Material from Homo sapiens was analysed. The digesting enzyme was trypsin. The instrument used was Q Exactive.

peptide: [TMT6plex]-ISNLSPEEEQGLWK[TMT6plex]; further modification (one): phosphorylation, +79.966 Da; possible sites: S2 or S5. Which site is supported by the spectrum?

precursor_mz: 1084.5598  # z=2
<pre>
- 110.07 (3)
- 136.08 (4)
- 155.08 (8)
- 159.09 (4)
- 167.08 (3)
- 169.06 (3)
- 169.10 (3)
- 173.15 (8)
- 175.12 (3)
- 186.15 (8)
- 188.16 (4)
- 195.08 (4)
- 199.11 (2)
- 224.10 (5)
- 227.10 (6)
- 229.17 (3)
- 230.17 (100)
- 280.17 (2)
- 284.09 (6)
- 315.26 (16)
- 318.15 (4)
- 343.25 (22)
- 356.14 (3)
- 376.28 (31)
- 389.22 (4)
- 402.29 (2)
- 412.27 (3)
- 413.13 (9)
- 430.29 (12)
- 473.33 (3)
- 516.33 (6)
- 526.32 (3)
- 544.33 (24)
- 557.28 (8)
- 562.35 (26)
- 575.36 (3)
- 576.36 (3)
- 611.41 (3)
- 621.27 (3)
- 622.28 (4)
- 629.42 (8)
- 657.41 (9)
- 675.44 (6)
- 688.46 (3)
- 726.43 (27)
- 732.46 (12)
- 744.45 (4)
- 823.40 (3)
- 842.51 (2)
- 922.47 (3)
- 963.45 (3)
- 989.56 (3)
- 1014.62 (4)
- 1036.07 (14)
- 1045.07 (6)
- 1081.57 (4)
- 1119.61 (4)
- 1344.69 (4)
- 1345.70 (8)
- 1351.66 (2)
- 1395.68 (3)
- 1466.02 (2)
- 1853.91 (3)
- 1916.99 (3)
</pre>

Supporting ion data: b2 at 430.29, b3 at 544.33 and b4 at 657.41. Fit: S5, not S2. The modified residue is S5: [TMT6plex]-ISNLS[Phospho]PEEEQGLWK[TMT6plex].

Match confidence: 0.99
Assignments: 159.09 -> immonium W; 199.11 -> int PE-CO; 227.10 -> int PE; 230.17 -> cleaved tag; 315.26 -> a1; 343.25 -> b1; 356.14 -> int PEE; 376.28 -> y1; 402.29 -> a2; 412.27 -> b2-H2O; 430.29 -> b2; 516.33 -> a3; 526.32 -> b3-H2O; 544.33 -> b3; 562.35 -> y2; 629.42 -> a4; 657.41 -> b4; 675.44 -> y3; 726.43 -> b5-H3PO4; 732.46 -> y4; 989.56 -> y6; 1081.57 -> b8-H3PO4; 1344.69 -> y9